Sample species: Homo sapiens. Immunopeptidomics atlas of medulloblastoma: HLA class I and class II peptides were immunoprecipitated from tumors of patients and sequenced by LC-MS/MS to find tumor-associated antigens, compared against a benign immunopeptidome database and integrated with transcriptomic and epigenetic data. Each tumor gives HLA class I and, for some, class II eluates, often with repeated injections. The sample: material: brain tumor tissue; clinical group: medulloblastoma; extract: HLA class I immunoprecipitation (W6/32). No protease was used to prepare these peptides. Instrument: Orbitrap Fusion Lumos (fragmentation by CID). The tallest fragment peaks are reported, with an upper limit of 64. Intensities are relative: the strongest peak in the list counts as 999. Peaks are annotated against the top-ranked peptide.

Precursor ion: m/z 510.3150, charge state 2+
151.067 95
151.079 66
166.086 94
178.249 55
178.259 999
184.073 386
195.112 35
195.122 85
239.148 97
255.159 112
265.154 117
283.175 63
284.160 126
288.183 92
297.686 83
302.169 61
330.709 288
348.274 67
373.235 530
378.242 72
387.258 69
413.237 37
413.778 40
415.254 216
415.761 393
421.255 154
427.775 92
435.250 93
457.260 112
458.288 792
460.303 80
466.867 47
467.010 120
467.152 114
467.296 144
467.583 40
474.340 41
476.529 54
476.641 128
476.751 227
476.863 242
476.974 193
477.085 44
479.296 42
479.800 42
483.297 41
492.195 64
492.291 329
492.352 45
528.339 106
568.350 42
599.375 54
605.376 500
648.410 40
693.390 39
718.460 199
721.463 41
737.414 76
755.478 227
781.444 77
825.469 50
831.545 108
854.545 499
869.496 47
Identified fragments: y1+ +F (166.086), y2+ +V (265.154), y3+ +R (421.255), y4+ +A (492.291), y5+ +L (605.376), y6+ +I (718.460), y7+ +L (831.545), b3+ +TSL (302.169), b4+ +I (415.254), b5+ +L (528.339), b6+ +A (599.375), b7+ +R (755.478), b7++ (378.242), b8+ +V (854.545), b8++ (427.775), b3-H2O+ (284.160), a4+ (387.258)
Interpretation: TSLILARVF [0.99]
Modifications: none
Monoisotopic mass: 1018.6175 Da
Error: -2.0 ppm
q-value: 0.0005
Species: Homo sapiens